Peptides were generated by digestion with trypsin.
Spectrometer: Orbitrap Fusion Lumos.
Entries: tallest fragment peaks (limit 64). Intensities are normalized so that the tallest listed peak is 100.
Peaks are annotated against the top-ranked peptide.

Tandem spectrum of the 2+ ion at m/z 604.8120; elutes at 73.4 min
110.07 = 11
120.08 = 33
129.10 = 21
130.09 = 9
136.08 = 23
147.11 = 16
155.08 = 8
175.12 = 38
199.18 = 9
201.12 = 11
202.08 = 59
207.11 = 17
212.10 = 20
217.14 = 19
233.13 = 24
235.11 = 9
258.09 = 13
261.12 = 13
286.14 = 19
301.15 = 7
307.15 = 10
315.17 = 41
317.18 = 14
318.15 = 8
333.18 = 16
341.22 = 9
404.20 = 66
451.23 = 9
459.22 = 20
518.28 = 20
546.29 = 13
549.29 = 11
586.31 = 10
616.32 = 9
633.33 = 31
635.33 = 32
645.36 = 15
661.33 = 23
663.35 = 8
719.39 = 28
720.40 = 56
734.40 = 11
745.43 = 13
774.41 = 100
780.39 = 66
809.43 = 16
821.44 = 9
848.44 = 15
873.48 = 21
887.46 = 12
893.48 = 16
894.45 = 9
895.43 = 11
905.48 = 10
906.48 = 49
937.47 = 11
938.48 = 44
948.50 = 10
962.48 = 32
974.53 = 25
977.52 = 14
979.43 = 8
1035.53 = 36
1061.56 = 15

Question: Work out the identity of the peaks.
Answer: 175.12 y1 | 645.36 y5 | 774.41 y6 | 873.48 y7 | 974.53 y8 | 1061.56 y9 | 235.11 b2 | 905.48 b8 | 318.15 b3-H2O | 887.46 b8-H2O | 207.11 a2 | 120.08 immonium F

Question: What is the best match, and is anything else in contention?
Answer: FSTVEELVER - very high, 99%

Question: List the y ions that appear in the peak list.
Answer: y1, y5, y6, y7, y8 and y9.